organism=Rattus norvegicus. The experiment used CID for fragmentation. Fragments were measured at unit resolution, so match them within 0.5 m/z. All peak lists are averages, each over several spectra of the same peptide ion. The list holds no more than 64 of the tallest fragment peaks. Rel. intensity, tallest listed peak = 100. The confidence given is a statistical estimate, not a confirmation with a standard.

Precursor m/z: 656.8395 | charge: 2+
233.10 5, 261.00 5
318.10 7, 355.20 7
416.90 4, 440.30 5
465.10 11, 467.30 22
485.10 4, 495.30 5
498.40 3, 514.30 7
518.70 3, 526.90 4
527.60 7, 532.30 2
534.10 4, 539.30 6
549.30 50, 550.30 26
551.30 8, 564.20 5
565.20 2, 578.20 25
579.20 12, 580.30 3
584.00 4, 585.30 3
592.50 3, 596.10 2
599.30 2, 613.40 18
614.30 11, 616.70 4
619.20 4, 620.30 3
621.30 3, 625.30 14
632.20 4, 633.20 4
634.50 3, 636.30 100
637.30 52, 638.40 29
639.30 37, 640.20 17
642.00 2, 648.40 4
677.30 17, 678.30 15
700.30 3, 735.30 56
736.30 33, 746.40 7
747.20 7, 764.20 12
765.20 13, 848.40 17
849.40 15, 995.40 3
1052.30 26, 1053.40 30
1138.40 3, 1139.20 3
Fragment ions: 549.30 (y4+) | 636.30 (y5+) | 735.30 (y6+) | 848.40 (y7+) | 995.40 (y8+) | 1052.30 (y9+) | 261.00 (b2+) | 318.10 (b3+) | 465.10 (b4+) | 578.20 (b5+) | 677.30 (b6+) | 764.20 (b7+) | 1138.40 (b10+) | 619.20 (y5-NH3+) | 746.40 (b7-H2O+) | 233.10 (a2+) | 579.20 (b5+ isotope) | 637.30 (y5+ isotope) | 736.30 (y6+ isotope)
Top candidate: FIGM(ox)IVSPYNR 99%
Modified residues: oxidation on M4; Chemical formula: C60H93N15O16S; Share of listed intensity explained: 54%; Residues whose order the peaks leave open: F1-I2, P8-N10